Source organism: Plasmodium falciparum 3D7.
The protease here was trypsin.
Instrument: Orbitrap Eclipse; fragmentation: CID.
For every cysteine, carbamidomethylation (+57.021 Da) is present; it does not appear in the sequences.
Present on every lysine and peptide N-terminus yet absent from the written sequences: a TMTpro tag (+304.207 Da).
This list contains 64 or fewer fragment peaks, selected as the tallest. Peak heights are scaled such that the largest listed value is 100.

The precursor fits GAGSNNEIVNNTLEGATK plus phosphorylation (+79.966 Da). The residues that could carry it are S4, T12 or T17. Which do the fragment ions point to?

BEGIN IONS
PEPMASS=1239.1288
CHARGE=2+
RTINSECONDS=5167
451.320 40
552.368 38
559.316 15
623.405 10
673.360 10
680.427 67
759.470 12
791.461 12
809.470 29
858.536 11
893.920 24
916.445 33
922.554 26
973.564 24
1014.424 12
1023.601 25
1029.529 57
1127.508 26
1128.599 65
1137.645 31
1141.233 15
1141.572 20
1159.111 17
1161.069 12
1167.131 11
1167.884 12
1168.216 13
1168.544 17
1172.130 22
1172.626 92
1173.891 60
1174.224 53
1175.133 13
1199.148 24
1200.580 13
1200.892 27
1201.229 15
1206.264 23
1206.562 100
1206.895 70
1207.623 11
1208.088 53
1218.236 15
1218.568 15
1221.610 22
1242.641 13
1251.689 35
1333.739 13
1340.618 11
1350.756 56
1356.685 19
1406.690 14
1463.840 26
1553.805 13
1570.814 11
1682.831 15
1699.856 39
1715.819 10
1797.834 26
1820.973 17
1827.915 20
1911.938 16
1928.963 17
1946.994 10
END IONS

With the modification at S4, the peptide reads GAGS[Phospho]NNEIVNNTLEGATK. Take y8 at 1137.645, y9 at 1251.689 and y10 at 1350.756: this evidence fits S4 and not T12. y2 at 552.368, y4 at 680.427 and y10 at 1350.756 can be matched with the modification on S4, but not with it on T17.

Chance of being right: 99%
Matched peaks: y1 (451.320), y2 (552.368), b4-H3PO4 (559.316), y3 (623.405), b5-H3PO4 (673.360), y4 (680.427), y5-H2O (791.461), y5 (809.470), b7-H3PO4 (916.445), y6 (922.554), b7 (1014.424), y7 (1023.601), b8-H3PO4 (1029.529), b8 (1127.508), b9-H3PO4 (1128.599), y8 (1137.645), b10-H3PO4 (1242.641), y9 (1251.689), y10-NH3 (1333.739), b10 (1340.618), y10 (1350.756), b11-H3PO4 (1356.685), y11 (1463.840), b13-H3PO4 (1570.814), b14-H3PO4 (1699.856), b14 (1797.834), y14 (1820.973), b16-H3PO4 (1827.915), b17-H3PO4 (1928.963)